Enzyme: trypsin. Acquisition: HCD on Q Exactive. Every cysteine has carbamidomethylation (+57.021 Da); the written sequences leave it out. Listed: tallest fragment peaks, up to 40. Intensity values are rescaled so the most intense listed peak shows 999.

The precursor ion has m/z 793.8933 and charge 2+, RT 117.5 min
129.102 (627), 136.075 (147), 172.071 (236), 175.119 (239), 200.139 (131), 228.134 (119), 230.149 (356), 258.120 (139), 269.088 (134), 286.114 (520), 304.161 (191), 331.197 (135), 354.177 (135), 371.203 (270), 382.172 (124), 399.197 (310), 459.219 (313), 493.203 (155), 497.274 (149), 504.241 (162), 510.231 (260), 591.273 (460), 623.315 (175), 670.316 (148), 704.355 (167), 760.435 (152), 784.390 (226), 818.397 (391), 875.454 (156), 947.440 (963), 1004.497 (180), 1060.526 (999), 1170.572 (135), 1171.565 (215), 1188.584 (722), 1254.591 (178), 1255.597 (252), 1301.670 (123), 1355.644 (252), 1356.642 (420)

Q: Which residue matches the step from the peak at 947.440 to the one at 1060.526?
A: Gap: 113.086 | Match: leucine or isoleucine (L/I) | Residue mass: 113.084

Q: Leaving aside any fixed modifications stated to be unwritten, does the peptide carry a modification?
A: No, there is none to report.

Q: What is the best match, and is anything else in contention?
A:
  GNNLQIENLSAEER | 99%

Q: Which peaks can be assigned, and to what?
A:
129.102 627 unknown
136.075 147 unknown
172.071 236 b2
175.119 239 y1
200.139 131 internal NL-CO
228.134 119 internal NL
230.149 356 unknown
258.120 139 a3
269.088 134 b3-NH3
286.114 520 b3
304.161 191 y2
331.197 135 unknown
354.177 135 unknown
371.203 270 a4
382.172 124 b4-NH3
399.197 310 b4
459.219 313 unknown
493.203 155 unknown
497.274 149 unknown
504.241 162 y4
510.231 260 b5-NH3
591.273 460 y5
623.315 175 b6-NH3
670.316 148 unknown
704.355 167 y6
760.435 152 unknown
784.390 226 unknown
818.397 391 y7
875.454 156 unknown
947.440 963 y8
1004.497 180 unknown
1060.526 999 y9
1170.572 135 y10-H2O
1171.565 215 y10-NH3
1188.584 722 y10
1254.591 178 unknown
1255.597 252 unknown
1301.670 123 y11
1355.644 252 unknown
1356.642 420 unknown

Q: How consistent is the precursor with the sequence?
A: From the calculated m/z, 793.8921, an error of +1.5 ppm follows.

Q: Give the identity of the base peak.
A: m/z 1060.526 = y9; the last 9 residues (IENLSAEER), charge 1+.